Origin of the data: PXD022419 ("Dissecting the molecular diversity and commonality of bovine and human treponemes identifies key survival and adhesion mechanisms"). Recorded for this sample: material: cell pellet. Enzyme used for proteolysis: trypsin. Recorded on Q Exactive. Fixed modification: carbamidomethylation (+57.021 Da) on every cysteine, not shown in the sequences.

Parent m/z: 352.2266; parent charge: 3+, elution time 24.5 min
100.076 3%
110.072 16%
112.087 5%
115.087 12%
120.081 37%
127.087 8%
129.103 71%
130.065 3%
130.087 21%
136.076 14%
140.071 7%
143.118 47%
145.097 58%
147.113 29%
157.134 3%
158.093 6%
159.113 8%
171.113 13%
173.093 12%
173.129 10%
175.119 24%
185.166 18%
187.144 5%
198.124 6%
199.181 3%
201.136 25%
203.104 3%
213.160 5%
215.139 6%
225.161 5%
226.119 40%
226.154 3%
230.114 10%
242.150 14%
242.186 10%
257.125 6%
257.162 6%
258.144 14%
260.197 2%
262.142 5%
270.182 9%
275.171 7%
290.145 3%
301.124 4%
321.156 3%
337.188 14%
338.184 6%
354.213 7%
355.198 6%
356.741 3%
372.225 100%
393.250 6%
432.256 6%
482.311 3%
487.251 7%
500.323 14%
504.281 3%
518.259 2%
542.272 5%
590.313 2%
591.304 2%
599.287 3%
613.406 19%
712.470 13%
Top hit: TAGLVLKPQK (prob. 0.99)
Mods: none
Monoisotopic mass: 1053.6546 Da
Error: +3.2 ppm
Explained intensity: 49%
Backbone bonds with an ion: 8 of 9
Neutral mass: 1053.658 Da
Ions assigned:
y1-H2O+	129.103
y1-NH3+	130.087
a2+	145.097
y1+	147.113
b2+	173.093
b3+	230.114
y4-NH3++	242.150
y2-H2O+	257.162
y2-NH3+	258.144
internal GLV	270.182
y2+	275.171
y3-H2O+	354.213
y3-NH3+	355.198
y6++	356.741
y3+	372.225
y4-H2O+	482.311
y4+	500.323
y5+	613.406
y6+	712.470